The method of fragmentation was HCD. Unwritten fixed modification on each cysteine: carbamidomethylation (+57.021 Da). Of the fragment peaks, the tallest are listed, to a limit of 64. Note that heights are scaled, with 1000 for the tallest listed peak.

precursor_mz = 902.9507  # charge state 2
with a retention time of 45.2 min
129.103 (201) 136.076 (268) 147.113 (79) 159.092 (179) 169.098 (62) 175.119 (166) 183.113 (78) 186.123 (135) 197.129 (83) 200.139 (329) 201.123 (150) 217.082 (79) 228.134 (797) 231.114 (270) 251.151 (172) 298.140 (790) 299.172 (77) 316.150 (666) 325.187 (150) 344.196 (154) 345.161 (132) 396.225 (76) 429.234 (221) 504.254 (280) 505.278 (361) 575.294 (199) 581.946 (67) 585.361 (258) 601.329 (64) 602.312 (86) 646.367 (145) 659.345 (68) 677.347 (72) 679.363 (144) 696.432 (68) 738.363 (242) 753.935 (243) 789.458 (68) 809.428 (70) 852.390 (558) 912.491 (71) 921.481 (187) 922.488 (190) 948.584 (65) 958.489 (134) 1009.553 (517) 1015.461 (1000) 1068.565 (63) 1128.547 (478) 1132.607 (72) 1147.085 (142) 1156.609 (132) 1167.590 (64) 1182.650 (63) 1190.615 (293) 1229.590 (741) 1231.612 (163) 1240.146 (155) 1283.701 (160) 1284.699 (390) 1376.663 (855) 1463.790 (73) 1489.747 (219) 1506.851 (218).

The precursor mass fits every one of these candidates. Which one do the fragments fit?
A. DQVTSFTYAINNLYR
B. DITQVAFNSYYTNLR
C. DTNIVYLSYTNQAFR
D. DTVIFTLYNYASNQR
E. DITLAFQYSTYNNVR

Answer: D
Looking at matched b and y ions, we get 2 for A, 2 for B, 2 for C, 13 for D and 2 for E.

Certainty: very strong, 99%
Matched peaks: y8 at 1015.461 | y11 at 1376.663 | b3-H2O at 298.140 | y10 at 1229.590 | b3 at 316.150 | y7 at 852.390 | y9 at 1128.547 | y4 at 504.254 | Y immonium at 136.076 | b4 at 429.234 | y12 at 1489.747 | y5 at 575.294 | y1 at 175.119 | int(TV) at 201.123 | b2 at 217.082 | int(TV-H2O) at 183.113 | b6 at 677.347 | b6-H2O at 659.345